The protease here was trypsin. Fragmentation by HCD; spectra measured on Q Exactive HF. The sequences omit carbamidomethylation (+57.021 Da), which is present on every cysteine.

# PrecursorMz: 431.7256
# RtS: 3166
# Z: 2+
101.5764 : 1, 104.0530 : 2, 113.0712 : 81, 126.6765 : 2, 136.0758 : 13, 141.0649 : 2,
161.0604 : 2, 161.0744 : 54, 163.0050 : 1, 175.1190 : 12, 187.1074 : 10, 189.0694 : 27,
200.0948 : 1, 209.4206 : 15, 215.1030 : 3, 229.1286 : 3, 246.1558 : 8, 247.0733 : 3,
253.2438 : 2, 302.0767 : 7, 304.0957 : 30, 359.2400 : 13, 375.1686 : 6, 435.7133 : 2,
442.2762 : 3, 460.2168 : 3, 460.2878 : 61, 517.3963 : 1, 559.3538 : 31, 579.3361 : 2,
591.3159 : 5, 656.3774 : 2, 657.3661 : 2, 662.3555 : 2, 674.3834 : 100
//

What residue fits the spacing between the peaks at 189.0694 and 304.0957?
The spacing of 115.0263 matches aspartate (D), whose residue mass is 115.0269.

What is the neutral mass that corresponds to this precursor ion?
Result 861.437 Da; calc: (m/z − 1.00728) × 2.

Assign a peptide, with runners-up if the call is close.
GMDVTLAR
Certainty: high, 99%
Next best: none

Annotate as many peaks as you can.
{"imm M": 104.0530, "a2": 161.0744, "y1": 175.1190, "int DV-CO": 187.1074, "b2": 189.0694, "int DV": 215.1030, "y2-NH3": 229.1286, "y2": 246.1558, "int MD": 247.0733, "b3": 304.0957, "y3": 359.2400, "y4-H2O": 442.2762, "y4": 460.2878, "y5": 559.3538, "y6-H2O": 656.3774, "y6": 674.3834}

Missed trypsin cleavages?
No site was missed.

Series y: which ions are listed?
y1, y2, y3, y4, y5 and y6.

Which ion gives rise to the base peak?
The signal at m/z 674.3834 is annotated y6: the last 6 residues (DVTLAR), charge 1+.

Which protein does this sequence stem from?
Peptide chain release factor 3 (prfC, A0A3S6QVM1, Liquorilactobacillus hordei), residues 328 to 335.